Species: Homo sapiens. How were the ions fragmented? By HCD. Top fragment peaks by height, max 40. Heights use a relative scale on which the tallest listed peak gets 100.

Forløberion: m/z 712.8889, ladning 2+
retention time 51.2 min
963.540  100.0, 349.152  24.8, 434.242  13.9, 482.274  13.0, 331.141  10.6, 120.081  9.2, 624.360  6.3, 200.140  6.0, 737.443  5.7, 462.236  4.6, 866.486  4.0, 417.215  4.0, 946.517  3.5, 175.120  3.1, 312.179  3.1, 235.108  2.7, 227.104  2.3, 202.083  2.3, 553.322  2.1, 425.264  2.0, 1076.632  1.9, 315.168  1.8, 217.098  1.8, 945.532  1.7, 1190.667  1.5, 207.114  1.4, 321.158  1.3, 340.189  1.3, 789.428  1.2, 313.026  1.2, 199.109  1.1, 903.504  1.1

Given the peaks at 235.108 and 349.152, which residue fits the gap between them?
A residue mass of 114.043, that of asparagine (N), matches the observed gap of 114.044.

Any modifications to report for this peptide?
Negative.

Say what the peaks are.
175.120	y1 +R
312.179	y2 +H
425.264	y3 +L
553.322	y4 +Q
624.360	y5 +A
737.443	y6 +I
866.486	y7 +E
963.540	y8 +P
482.274	y8 2+
1076.632	y9 +I
1190.667	y10 +N
235.108	b2 +FS
349.152	b3 +N
462.236	b4 +I
945.532	y8-H2O
946.517	y8-NH3
217.098	b2-H2O
331.141	b3-H2O
207.114	a2
321.158	a3
434.242	a4
199.109	internal-PE-CO
202.083	internal-SN
227.104	internal-PE
315.168	internal-SNI
340.189	internal-IPE
120.081	Imm-F

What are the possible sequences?
FSNIPEIAQLHR
Estimated probability: 99%

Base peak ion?
The peak at m/z 963.540 is assigned to y8, which represents the last 8 residues (PEIAQLHR), charge 1+.

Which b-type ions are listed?
b2, b3 and b4.

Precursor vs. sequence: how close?
The computed m/z is 712.8859; the error is therefore +4.2 ppm.